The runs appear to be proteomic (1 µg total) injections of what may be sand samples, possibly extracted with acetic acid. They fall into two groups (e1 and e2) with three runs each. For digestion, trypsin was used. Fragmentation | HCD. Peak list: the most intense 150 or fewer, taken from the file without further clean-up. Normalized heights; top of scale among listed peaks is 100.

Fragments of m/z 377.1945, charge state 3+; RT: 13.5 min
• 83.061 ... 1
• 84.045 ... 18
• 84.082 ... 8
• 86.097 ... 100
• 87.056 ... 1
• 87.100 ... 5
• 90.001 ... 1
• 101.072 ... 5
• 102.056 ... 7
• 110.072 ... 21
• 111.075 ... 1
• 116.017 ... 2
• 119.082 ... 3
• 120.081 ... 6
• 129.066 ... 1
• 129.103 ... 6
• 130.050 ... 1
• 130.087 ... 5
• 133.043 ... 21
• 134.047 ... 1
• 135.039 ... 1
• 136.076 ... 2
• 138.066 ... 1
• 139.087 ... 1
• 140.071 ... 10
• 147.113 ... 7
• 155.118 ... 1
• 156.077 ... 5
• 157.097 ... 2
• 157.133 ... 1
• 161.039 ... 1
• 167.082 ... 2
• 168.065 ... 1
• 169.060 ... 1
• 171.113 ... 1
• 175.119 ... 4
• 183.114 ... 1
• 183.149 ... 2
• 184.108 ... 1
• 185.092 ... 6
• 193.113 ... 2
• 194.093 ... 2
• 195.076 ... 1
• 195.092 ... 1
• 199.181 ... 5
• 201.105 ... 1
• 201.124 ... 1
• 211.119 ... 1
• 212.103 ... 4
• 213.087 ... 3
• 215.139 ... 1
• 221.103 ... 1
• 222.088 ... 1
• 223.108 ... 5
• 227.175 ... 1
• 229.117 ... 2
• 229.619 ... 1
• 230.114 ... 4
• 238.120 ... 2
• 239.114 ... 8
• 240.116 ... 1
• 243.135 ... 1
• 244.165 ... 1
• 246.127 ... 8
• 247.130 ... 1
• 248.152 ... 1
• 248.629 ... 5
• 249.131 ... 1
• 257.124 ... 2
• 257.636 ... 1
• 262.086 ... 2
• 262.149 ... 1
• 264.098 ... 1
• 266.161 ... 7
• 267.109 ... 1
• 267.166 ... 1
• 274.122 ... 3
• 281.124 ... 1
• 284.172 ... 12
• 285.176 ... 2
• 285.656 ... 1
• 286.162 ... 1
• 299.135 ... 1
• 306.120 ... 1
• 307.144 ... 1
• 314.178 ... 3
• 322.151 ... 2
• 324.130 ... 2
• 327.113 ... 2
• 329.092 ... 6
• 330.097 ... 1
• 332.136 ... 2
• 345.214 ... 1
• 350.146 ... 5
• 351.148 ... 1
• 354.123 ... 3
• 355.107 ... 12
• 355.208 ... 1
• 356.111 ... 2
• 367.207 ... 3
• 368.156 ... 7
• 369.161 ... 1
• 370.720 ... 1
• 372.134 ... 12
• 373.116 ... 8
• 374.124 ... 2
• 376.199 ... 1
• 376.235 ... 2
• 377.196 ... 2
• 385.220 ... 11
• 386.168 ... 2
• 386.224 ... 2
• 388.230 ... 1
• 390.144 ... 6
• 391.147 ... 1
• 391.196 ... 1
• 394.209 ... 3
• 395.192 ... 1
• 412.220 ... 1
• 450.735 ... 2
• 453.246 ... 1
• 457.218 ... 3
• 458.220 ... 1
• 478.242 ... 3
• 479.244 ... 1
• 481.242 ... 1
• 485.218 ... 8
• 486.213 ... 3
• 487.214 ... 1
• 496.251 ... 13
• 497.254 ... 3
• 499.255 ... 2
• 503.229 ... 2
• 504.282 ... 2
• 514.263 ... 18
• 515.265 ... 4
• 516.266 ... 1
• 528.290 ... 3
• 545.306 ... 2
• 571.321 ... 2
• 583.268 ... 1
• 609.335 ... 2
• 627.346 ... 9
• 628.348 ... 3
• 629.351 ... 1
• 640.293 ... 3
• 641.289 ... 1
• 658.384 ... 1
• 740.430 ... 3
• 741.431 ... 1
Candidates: {"QTC(cam)LIETHK": "near certain"}
Mods: carbamidomethylation on C3
Formula: C47H80N14O16S
Monoisotopic mass: 1128.5597 Da
Bond coverage: 7 of 8
Precursor neutral mass: 1128.562 Da
Stretches of unproven order: Q1-T2
Labelled peaks: imm E-H2O at 84.045, imm K-NH3 at 84.082, imm L/I at 86.097, imm L/I isotope at 87.100, a1 at 101.072, imm E at 102.056, imm H at 110.072, imm H isotope at 111.075, y1-H2O at 129.103, y1-NH3 at 130.087, imm C(cam) at 133.043, imm C(cam) isotope at 134.047, y1 at 147.113, y3-H2O^2 at 184.108, y3^2 at 193.113, internal LI-CO at 199.181, internal TH-CO at 211.119, b2-H2O at 212.103, b2-NH3 at 213.087, internal IE-CO at 215.139, internal TH-H2O at 221.103, internal LI at 227.175, b2 at 230.114, internal TH at 239.114, internal TH isotope at 240.116, internal IE at 243.135, internal C(cam)L-CO at 246.127, internal C(cam)L-CO isotope at 247.130, y4-H2O^2 at 248.629, y4-H2O^2 isotope at 249.131, y4^2 at 257.636, internal TC(cam) at 262.086, y2-H2O at 266.161, y2-H2O isotope at 267.166, internal C(cam)L at 274.122, y2 at 284.172, y2 isotope at 285.176, y5^2 at 314.178, internal ETH-H2O at 350.146, internal ETH-H2O isotope at 351.148, y3-H2O at 367.207, internal ETH at 368.156, internal ETH isotope at 369.161, y6^2 at 370.720, b3-H2O at 372.134, b3-NH3 at 373.116, precursor^3 at 377.196, y3 at 385.220, y3 isotope at 386.224, b3 at 390.144, b3 isotope at 391.147, y7^2 at 450.735, internal IETH at 481.242, b4-H2O at 485.218, y4-H2O at 496.251, y4-H2O isotope at 497.254, b4 at 503.229, y4 at 514.263, y4 isotope at 515.265, y4 2nd isotope at 516.266, y5-H2O at 609.335, y5 at 627.346, y5 isotope at 628.348, y5 2nd isotope at 629.351, y6 at 740.430, y6 isotope at 741.431